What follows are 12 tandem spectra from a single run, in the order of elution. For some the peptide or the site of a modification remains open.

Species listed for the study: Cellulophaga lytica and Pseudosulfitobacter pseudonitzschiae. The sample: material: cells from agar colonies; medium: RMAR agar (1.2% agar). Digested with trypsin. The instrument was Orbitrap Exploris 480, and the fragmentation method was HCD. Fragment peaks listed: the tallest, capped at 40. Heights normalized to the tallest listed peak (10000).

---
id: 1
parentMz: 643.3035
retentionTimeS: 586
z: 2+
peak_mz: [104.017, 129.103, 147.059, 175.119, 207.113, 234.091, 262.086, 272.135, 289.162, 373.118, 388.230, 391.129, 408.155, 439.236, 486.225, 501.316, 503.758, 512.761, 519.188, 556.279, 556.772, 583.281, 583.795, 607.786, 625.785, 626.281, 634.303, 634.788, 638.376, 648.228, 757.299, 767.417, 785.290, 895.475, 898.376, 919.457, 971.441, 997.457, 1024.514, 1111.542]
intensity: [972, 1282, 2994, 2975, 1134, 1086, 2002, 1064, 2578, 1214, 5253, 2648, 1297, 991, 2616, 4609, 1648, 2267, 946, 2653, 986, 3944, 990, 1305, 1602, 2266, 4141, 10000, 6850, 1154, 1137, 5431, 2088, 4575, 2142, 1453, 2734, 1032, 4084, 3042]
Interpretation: C[+71.0371]SEQEHLVNR 0.90
Observed mass: 1284.592 Da
Fragment assignments:
* 147.059 = a1
* 175.119 = y1
* 234.091 = a2
* 262.086 = b2
* 272.135 = y2-NH3
* 289.162 = y2
* 373.118 = b3-H2O
* 388.230 = y3
* 391.129 = b3
* 439.236 = y7-H2O^2
* 501.316 = y4
* 503.758 = y8-H2O^2
* 512.761 = y8^2
* 519.188 = b4
* 556.279 = y9^2
* 634.303 = prec-H2O^2
* 634.788 = prec-NH3^2
* 638.376 = y5
* 648.228 = b5
* 757.299 = a6
* 767.417 = y6
* 785.290 = b6
* 895.475 = y7
* 898.376 = b7
* 997.457 = b8
* 1024.514 = y8
* 1111.542 = y9

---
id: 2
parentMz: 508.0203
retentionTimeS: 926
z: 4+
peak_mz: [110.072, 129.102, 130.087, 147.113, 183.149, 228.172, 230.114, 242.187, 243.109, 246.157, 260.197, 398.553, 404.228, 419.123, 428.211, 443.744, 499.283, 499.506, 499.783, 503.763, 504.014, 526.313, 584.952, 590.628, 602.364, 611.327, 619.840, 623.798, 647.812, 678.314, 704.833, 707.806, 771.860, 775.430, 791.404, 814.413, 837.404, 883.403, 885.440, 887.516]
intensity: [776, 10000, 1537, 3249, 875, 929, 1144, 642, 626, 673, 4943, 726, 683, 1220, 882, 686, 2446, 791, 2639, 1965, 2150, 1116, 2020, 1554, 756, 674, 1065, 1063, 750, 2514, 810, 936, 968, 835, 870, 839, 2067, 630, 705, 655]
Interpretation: KVKPSDKGFNHIC[+71.0371]EDLK 0.90
Observed mass: 2028.052 Da
Fragment assignments:
* 110.072 = H immonium
* 129.102 = y1-H2O
* 130.087 = y1-NH3
* 147.113 = y1
* 228.172 = b2
* 242.187 = y2-H2O
* 260.197 = y2
* 419.123 = internal-C[+71.0371]ED
* 503.763 = prec-NH3^4
* 504.014 = prec-NH3^4+i
* 590.628 = b15^3
* 611.327 = b11-NH3^2
* 619.840 = b11^2
* 623.798 = y10^2
* 678.314 = y5
* 791.404 = y6
* 837.404 = y14^2
* 885.440 = b15^2

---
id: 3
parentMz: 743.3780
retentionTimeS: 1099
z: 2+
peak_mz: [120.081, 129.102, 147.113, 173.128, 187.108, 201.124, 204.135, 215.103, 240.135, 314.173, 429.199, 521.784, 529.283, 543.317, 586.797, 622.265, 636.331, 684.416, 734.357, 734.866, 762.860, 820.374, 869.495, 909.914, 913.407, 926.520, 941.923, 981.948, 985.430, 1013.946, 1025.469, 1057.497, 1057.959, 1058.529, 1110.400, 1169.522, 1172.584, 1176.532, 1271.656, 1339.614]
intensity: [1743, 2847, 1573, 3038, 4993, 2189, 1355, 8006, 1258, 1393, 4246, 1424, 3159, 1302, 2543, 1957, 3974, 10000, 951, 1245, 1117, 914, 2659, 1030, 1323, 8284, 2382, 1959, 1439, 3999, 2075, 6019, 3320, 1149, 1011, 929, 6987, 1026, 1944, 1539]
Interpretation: DVVDMGGQPNRIGK 0.99
Elemental formula: C61H104N20O21S
Mass error: +0.6 ppm
Observed mass: 1484.741 Da
Fragment assignments:
* 129.102 = y1-H2O
* 147.113 = y1
* 187.108 = a2
* 204.135 = y2
* 215.103 = b2
* 314.173 = b3
* 429.199 = b4
* 529.283 = y10^2
* 586.797 = y11^2
* 636.331 = y12^2
* 684.416 = y6
* 734.866 = prec-NH3^2
* 869.495 = y8
* 926.520 = y9
* 1172.584 = y11
* 1271.656 = y12

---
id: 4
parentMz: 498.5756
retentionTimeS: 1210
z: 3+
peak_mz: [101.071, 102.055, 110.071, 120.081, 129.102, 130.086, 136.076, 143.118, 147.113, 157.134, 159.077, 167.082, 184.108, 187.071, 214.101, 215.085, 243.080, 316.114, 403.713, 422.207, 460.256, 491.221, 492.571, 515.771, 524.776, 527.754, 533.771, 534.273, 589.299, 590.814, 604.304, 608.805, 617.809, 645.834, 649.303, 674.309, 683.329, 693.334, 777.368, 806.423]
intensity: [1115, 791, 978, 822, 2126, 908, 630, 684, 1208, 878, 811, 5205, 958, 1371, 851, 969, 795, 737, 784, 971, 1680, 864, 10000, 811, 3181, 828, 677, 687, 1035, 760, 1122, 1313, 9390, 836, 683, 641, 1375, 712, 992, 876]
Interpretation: QMGEEIIRDTC[+71.0371]K 0.90
Observed mass: 1492.705 Da
Fragment assignments:
* 101.071 = a1
* 102.055 = E immonium
* 129.102 = y1-H2O
* 130.086 = y1-NH3
* 147.113 = y1
* 159.077 = internal-GE-CO
* 187.071 = internal-GE
* 243.080 = b2-NH3
* 316.114 = internal-GEE
* 403.713 = y6^2
* 422.207 = y3
* 460.256 = y7^2
* 492.571 = prec-H2O^3
* 515.771 = y8-H2O^2
* 524.776 = y8^2
* 527.754 = b9-H2O^2
* 589.299 = y9^2
* 608.805 = y10-H2O^2
* 617.809 = y10^2
* 674.309 = b11^2
* 683.329 = y11^2
* 693.334 = y5
* 806.423 = y6

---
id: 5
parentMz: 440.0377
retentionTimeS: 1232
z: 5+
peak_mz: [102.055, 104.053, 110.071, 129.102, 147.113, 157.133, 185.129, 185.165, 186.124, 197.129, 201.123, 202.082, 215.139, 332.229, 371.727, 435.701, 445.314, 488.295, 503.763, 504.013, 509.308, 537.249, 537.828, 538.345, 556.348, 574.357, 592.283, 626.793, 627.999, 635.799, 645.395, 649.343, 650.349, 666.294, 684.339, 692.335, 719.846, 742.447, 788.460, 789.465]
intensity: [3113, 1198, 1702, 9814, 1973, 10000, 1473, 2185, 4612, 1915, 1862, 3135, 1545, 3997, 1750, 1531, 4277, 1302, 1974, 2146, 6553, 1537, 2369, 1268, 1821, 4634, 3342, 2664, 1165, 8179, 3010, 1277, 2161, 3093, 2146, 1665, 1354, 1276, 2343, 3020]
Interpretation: AIMKEC[+71.0371]GIHVVDSPAEIGKK 0.90
Observed mass: 2195.152 Da
Fragment assignments:
* 102.055 = E immonium
* 104.053 = M immonium
* 110.071 = H immonium
* 129.102 = y1-H2O
* 147.113 = y1
* 157.133 = a2
* 185.129 = b2
* 332.229 = y3
* 371.727 = y7^2
* 445.314 = y4
* 556.348 = y5-H2O
* 574.357 = y5
* 645.395 = y6
* 684.339 = b12^2
* 742.447 = y7

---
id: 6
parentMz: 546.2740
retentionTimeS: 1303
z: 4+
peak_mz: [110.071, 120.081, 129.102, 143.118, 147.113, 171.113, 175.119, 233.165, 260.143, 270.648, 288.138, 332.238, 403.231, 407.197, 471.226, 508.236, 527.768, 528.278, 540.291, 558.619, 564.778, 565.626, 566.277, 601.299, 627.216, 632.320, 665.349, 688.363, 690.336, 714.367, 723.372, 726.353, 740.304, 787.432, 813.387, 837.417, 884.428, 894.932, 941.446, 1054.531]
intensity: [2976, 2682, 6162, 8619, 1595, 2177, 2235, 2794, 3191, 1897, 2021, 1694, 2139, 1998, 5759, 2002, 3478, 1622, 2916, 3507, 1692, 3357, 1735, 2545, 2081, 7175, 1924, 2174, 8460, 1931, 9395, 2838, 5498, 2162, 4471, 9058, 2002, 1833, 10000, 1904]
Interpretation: IC[+71.0371]AEHDIKFIGASGEHIDR 0.90
Observed mass: 2181.067 Da
Fragment assignments:
* 110.071 = H immonium
* 120.081 = F immonium
* 143.118 = internal-IG-CO
* 171.113 = internal-IG
* 175.119 = y1
* 260.143 = a2
* 270.648 = y4^2
* 288.138 = b2
* 403.231 = y3
* 407.197 = y7^2
* 471.226 = y9^2
* 527.768 = y10^2
* 540.291 = y4
* 564.778 = b9^2
* 565.626 = y15^3
* 601.299 = y11^2
* 632.320 = y17^3
* 665.349 = y12^2
* 690.336 = y18^3
* 726.353 = y6
* 740.304 = b6
* 813.387 = y7
* 884.428 = y8
* 941.446 = y9
* 1054.531 = y10

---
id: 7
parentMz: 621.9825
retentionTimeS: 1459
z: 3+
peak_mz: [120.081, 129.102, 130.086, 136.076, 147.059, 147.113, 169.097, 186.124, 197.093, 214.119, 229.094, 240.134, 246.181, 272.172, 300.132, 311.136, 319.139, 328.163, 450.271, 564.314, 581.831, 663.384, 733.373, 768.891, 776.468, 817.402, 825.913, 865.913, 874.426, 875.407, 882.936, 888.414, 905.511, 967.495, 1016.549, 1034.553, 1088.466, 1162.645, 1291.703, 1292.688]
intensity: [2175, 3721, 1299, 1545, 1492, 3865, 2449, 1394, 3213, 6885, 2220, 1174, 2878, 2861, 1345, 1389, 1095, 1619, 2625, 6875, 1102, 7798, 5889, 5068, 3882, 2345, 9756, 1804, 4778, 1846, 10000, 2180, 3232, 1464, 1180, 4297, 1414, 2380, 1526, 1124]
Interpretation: VNNAC[+71.0371]EKEEIVNGFVK 0.90
Observed mass: 1862.926 Da
Fragment assignments:
* 120.081 = F immonium
* 129.102 = y1-H2O
* 130.086 = y1-NH3
* 147.113 = y1
* 186.124 = a2
* 197.093 = b2-NH3
* 214.119 = b2
* 229.094 = internal-NN
* 246.181 = y2
* 300.132 = internal-NNA
* 311.136 = b3-NH3
* 319.139 = internal-NGF
* 328.163 = b3
* 450.271 = y4
* 564.314 = y5
* 581.831 = y10^2
* 663.384 = y6
* 733.373 = y12^2
* 768.891 = y13^2
* 776.468 = y7
* 817.402 = y14-NH3^2
* 825.913 = y14^2
* 874.426 = y15-NH3^2
* 882.936 = y15^2
* 905.511 = y8
* 1016.549 = y9-H2O
* 1034.553 = y9
* 1088.466 = b9
* 1162.645 = y10
* 1291.703 = y11

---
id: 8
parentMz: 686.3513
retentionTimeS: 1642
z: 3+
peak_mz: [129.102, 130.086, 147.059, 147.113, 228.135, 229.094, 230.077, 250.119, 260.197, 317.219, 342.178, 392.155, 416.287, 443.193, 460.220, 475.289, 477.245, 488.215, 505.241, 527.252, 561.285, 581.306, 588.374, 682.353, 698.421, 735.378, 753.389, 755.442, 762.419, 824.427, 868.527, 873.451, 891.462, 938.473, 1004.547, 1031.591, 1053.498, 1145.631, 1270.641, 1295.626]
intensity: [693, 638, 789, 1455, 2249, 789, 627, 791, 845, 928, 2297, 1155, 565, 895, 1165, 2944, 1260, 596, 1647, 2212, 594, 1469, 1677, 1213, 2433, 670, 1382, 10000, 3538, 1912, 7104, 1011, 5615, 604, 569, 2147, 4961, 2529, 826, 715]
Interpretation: SGVTHVTAANDIEC[+71.0371]ISQIK 0.90
Observed mass: 2056.032 Da
Fragment assignments:
* 129.102 = y1-H2O
* 130.086 = y1-NH3
* 147.113 = y1
* 230.077 = internal-ND
* 260.197 = y2
* 475.289 = y4
* 527.252 = b11^2
* 581.306 = b6
* 588.374 = y5
* 682.353 = b7
* 735.378 = b8-H2O
* 753.389 = b8
* 762.419 = y6
* 824.427 = b9
* 873.451 = y7-H2O
* 891.462 = y7
* 938.473 = b10
* 1004.547 = y8
* 1053.498 = b11
* 1295.626 = b13
Probable second peptide in the scan: INNYLGPNAVGIK/2 at m/z 686.88, with b2 228.135, y3 317.219, b3 342.178, y4 416.287, b4 505.241, y7 698.421, y8 755.442, y9 868.527, y10 1031.591, y11 1145.631

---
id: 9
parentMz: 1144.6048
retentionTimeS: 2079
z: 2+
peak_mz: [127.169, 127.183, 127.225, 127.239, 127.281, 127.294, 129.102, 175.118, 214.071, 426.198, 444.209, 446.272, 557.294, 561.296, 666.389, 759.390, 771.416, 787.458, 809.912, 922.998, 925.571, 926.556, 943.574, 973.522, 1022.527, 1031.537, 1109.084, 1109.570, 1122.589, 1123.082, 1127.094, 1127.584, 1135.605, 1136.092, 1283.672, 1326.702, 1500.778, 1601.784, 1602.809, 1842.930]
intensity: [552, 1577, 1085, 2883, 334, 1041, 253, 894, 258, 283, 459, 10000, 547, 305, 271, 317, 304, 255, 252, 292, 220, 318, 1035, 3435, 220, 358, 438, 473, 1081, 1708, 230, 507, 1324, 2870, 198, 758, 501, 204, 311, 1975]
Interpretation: INDTLLTC[+71.0371]PTSDRILDGITR 0.90
Observed mass: 2287.195 Da
Fragment assignments:
* 175.118 = y1
* 426.198 = b4-H2O
* 444.209 = b4
* 446.272 = y4
* 557.294 = b5
* 561.296 = y5
* 759.390 = y13^2
* 771.416 = b7
* 787.458 = y7
* 809.912 = y14^2
* 922.998 = y16^2
* 943.574 = y8
* 973.522 = y17^2
* 1022.527 = y18-NH3^2
* 1135.605 = prec-H2O^2
* 1136.092 = prec-NH3^2
* 1326.702 = y12-NH3
* 1601.784 = y14-NH3
* 1842.930 = b16

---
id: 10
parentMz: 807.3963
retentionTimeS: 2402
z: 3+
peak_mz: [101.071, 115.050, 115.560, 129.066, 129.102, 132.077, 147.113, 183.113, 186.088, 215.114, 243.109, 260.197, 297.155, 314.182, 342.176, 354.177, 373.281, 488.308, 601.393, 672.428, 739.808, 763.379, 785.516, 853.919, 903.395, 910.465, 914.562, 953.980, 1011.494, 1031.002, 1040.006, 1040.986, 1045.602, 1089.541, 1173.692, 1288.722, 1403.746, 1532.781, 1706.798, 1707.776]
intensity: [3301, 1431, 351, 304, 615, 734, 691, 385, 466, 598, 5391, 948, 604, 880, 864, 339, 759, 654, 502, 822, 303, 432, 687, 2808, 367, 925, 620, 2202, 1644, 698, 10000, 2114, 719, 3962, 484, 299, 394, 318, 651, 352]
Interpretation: GGQVGDSIC[+71.0371]EDDKMELALDILK 0.90
Observed mass: 2419.167 Da
Fragment assignments:
* 101.071 = Q immonium
* 115.050 = b2
* 129.102 = y1-H2O
* 147.113 = y1
* 186.088 = internal-GQ
* 215.114 = a3
* 243.109 = b3
* 260.197 = y2
* 314.182 = a4
* 342.176 = b4
* 373.281 = y3
* 488.308 = y4
* 601.393 = y5
* 672.428 = y6
* 785.516 = y7
* 853.919 = y14^2
* 910.465 = y15^2
* 914.562 = y8
* 953.980 = y16^2
* 1011.494 = y17^2
* 1031.002 = y18-H2O^2
* 1040.006 = y18^2
* 1045.602 = y9
* 1089.541 = y19^2
* 1173.692 = y10
* 1288.722 = y11
* 1403.746 = y12
* 1532.781 = y13

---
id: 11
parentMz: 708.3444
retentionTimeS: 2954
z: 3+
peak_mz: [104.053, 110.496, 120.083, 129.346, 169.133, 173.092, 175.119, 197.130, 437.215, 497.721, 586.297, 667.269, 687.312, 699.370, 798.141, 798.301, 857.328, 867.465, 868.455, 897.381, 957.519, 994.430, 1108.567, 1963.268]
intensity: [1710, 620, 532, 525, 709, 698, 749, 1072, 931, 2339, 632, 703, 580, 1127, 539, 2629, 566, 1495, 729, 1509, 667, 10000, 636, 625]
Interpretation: TAGQEVIVSMLPVMDDFDR 0.90
Elemental formula: C91H147N23O31S2
Mass error: +1.8 ppm
Observed mass: 2122.011 Da
Fragment assignments:
* 104.053 = M immonium
* 120.083 = F immonium
* 169.133 = internal-PV-CO
* 173.092 = b2
* 175.119 = y1
* 197.130 = internal-PV
* 437.215 = y3
* 497.721 = y8^2
* 667.269 = y5
* 699.370 = b7
* 867.465 = b9-H2O
* 897.381 = y7
* 994.430 = y8

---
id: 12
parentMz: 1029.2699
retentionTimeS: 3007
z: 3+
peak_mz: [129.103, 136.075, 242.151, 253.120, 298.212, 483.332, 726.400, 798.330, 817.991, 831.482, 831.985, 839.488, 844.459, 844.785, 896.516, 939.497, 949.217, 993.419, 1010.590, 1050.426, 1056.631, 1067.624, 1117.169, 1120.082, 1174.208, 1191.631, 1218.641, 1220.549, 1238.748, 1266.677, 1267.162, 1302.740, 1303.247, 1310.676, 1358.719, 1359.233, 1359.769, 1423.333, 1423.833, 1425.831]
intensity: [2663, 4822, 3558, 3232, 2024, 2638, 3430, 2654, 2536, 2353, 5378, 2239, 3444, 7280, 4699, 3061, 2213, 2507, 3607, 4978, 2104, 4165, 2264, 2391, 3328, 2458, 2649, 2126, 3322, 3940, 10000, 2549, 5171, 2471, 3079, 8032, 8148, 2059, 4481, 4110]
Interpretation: LQKLEELVNPERVLPATVEIVDIAGLVK 0.60; else none of these 0.40
Observed mass: 3084.788 Da
Fragment assignments:
* 129.103 = y1-H2O
* 242.151 = b2
* 483.332 = b4
* 831.482 = b14^2
* 1056.631 = y10
* 1067.624 = b9
* 1238.748 = y12-H2O